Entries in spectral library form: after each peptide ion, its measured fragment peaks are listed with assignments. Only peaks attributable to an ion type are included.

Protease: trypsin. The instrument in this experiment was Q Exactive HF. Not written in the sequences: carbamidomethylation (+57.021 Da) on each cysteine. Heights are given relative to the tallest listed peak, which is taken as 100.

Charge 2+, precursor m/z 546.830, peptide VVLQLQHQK
[171.149, 100] = a2
[199.144, 65] = b2
[242.150, 29] = int. LQ
[257.160, 5] = y2-H2O
[258.144, 18] = y2-NH3
[266.125, 20] = int. QH
[275.171, 6] = y2
[312.228, 5] = b3
[341.217, 6] = int. VLQ
[379.209, 6] = int. LQH
[382.706, 13] = y6-NH3++
[412.230, 45] = y3
[447.761, 25] = y7++
[497.295, 7] = y8++
[507.266, 12] = int. QLQH
[522.281, 6] = y4-H2O
[523.263, 12] = y4-NH3
[540.288, 15] = y4
[636.344, 6] = y5-NH3
[653.371, 49] = y5
[764.403, 28] = y6-NH3
[781.434, 24] = y6
[877.485, 6] = y7-NH3
[894.511, 64] = y7
Estimated confidence: 0.99